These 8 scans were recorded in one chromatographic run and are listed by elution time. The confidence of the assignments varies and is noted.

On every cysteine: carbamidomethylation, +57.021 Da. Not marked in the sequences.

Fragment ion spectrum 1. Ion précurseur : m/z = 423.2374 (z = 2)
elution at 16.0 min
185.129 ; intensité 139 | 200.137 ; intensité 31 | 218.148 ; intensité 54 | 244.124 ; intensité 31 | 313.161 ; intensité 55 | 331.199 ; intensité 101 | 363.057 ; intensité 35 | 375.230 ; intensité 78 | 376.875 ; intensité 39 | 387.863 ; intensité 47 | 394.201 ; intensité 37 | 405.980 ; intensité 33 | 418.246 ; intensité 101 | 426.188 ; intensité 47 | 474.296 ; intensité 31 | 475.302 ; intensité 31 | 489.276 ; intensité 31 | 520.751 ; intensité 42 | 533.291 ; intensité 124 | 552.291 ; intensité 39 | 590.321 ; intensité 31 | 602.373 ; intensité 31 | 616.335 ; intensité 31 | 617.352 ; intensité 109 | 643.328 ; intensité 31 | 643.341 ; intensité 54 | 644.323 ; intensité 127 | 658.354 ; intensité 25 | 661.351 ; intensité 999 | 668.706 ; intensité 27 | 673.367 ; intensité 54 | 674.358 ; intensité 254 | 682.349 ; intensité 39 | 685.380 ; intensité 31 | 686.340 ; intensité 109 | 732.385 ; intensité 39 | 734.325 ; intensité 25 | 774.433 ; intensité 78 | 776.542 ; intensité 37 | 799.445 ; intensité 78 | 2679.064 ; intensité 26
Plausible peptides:
  AIQDSIAK	95%
Molecular formula: C36H64N10O13 | Monoisotopic mass: 844.4654 Da | Observed mass: 844.460 Da | Stretches of unproven order: D4-I6, A7-K8
Annotation:
b(2) 185.129
y(2)-H2O 200.137
y(2) 218.148
y(5) 533.291
y(6)-H2O 643.341
y(6)-NH3 644.323
y(6) 661.351
b(7)-NH3 682.349
y(7) 774.433

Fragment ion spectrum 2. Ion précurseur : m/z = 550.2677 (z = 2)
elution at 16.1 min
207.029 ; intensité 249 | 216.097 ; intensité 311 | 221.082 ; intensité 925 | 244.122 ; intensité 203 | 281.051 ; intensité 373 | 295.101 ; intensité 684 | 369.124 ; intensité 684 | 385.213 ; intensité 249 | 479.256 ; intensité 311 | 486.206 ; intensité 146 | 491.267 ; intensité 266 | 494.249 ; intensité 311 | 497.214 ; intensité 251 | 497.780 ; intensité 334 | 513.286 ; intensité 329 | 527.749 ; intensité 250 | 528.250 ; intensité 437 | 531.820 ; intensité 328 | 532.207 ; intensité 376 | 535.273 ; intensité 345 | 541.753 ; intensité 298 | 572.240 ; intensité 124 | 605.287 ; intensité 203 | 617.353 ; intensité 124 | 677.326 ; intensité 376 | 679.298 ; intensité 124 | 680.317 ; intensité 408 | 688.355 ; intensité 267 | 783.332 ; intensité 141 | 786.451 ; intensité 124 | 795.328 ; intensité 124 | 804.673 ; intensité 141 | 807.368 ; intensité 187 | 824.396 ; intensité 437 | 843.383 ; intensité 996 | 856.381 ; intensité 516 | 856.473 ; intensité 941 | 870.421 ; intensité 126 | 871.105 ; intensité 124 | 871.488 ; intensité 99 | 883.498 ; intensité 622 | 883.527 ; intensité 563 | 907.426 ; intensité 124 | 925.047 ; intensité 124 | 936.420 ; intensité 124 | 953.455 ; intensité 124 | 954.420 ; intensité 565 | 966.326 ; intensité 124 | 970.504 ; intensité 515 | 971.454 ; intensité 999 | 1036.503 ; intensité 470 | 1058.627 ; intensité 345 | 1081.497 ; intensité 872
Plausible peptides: no peptide assigned
Observed mass: 1098.521 Da

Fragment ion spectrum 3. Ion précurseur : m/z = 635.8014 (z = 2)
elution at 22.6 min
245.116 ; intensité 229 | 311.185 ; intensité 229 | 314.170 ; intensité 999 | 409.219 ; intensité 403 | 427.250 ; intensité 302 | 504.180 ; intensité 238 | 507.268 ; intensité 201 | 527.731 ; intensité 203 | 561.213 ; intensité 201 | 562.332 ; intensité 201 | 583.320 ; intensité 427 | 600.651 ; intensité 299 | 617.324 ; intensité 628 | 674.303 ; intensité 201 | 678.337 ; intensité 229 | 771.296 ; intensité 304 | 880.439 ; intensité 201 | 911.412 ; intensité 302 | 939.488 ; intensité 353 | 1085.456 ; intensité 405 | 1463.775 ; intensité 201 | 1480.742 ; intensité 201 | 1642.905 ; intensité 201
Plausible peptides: no reliable match
Observed mass: 1269.588 Da

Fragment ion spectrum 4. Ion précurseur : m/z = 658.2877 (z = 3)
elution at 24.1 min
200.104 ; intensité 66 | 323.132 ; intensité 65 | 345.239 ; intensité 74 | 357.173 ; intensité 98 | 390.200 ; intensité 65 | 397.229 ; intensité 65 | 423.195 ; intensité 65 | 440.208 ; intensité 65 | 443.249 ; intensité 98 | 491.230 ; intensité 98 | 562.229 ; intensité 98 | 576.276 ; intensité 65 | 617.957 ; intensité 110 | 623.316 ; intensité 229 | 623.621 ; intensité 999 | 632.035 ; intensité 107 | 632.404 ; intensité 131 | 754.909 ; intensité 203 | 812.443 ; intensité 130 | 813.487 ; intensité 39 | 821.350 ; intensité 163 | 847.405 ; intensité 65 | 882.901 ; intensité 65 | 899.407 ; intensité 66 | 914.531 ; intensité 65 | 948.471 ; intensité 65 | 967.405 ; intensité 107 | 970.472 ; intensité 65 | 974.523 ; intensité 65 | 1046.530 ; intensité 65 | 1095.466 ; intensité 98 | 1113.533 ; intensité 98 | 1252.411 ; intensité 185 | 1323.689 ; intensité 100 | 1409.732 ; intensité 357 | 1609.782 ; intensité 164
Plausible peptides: no reliable match
Observed mass: 1971.841 Da

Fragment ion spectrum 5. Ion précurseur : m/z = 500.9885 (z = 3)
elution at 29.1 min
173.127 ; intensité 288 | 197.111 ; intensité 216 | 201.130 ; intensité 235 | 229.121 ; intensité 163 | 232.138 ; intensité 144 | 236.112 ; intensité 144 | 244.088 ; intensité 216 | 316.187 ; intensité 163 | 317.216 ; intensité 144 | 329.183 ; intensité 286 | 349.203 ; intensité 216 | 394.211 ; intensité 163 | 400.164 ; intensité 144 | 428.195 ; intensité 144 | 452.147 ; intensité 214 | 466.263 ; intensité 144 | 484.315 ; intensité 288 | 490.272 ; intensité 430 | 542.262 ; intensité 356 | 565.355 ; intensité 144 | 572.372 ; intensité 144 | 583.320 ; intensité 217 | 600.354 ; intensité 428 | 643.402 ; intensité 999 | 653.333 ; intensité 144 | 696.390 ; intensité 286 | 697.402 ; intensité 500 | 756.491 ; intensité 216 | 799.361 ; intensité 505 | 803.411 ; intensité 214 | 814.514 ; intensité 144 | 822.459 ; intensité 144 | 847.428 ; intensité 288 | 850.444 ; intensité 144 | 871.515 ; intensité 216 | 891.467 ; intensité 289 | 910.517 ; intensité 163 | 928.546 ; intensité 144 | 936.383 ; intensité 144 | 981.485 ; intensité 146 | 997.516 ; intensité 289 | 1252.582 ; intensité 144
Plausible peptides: no peptide assigned
Observed mass: 1499.944 Da
Seems to contain ions of: AGDIAAAIGLK [z=2] - y(3) 317.216, y(6) 572.372, y(8) 756.491, y(9) 871.515, y(10) 928.546

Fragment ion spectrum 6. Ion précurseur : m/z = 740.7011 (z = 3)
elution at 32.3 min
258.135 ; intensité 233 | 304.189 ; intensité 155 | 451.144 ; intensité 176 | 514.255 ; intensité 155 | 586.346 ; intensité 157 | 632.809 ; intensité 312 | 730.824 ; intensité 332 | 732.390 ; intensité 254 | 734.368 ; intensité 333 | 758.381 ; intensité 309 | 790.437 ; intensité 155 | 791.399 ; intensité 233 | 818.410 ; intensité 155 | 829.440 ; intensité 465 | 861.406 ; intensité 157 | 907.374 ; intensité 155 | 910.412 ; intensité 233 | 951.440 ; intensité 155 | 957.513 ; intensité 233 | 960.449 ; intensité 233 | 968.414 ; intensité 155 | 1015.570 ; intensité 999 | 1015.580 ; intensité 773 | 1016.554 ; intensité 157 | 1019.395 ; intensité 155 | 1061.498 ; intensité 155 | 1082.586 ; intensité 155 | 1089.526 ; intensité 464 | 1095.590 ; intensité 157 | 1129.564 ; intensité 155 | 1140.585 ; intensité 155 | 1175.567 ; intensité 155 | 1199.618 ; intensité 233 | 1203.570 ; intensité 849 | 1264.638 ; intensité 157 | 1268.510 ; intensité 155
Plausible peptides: none found
Observed mass: 2219.081 Da

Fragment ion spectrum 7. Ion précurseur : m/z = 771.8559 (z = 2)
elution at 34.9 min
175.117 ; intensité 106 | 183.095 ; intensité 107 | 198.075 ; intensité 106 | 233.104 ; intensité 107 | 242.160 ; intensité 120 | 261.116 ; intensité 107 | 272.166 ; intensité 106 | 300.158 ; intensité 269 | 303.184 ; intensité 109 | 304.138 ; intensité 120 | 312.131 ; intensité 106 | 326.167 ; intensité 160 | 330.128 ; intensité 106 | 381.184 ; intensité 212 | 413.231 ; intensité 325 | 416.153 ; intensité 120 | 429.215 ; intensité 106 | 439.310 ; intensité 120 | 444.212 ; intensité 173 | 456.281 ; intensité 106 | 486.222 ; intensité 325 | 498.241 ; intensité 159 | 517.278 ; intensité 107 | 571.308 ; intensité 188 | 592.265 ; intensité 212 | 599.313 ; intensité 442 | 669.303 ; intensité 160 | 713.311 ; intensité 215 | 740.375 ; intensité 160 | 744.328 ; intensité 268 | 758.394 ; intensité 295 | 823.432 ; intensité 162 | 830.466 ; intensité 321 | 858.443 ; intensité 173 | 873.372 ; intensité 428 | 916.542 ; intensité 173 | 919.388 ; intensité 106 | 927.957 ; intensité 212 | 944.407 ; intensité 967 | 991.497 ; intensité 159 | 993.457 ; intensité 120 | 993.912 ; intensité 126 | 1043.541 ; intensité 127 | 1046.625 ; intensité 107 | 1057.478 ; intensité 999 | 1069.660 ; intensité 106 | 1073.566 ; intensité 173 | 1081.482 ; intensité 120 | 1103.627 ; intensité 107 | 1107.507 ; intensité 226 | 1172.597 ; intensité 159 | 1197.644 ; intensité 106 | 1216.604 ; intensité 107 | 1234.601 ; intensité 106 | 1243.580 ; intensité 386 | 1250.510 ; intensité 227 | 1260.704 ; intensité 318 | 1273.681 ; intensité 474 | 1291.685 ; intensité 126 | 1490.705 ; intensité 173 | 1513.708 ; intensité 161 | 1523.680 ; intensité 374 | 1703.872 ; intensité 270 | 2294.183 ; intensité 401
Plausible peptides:
  ADLWLAEYYDQR	90%
Molecular formula: C71H99N17O22 | Monoisotopic mass: 1541.7151 Da | Observed mass: 1541.697 Da | Stretches of unproven order: A1-L3, Y8-D10
Annotation:
y(1) 175.117
a(3) 272.166
b(3) 300.158
y(2) 303.184
b(4) 486.222
b(5) 599.313
y(5) 744.328
y(6) 873.372
y(7) 944.407
y(8) 1057.478
b(9)-H2O 1107.507
y(9) 1243.580

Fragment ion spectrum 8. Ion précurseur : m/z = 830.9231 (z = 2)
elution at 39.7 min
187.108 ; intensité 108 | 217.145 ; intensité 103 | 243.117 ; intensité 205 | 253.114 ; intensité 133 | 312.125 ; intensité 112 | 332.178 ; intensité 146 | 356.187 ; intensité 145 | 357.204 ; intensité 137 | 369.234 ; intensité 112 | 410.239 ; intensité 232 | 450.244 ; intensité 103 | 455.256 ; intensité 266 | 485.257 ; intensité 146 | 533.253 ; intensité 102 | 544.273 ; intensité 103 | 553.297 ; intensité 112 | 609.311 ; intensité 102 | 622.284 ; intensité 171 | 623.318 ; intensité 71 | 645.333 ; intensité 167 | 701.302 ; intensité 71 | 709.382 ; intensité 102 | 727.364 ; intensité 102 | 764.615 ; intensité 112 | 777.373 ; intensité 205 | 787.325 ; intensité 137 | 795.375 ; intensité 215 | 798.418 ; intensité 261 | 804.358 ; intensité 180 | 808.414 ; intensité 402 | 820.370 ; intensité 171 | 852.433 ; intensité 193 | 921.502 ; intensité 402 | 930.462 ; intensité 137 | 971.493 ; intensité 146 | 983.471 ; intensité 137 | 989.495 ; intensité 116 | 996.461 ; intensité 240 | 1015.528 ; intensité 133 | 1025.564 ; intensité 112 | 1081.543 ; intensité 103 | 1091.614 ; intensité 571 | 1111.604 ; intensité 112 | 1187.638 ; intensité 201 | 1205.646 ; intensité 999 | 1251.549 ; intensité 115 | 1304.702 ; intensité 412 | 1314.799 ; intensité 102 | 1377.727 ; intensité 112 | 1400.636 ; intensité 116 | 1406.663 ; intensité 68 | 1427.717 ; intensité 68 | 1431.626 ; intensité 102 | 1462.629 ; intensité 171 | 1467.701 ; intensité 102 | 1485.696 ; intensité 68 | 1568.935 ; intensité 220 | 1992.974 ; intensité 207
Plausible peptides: no peptide assigned
Observed mass: 1659.832 Da
Seems to contain ions of: GANLVNGLLYIDLER [z=2] - b(4) 356.187, b(5) 455.256, y(6) 808.414, y(7) 921.502, y(9) 1091.614, y(10) 1205.646

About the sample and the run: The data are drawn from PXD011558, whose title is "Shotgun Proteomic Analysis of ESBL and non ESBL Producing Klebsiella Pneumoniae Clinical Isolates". The sample originates from Klebsiella pneumoniae subsp. pneumoniae KP5-1. The proteins underwent trypsin digestion. Note that the instrument was TripleTOF 5600.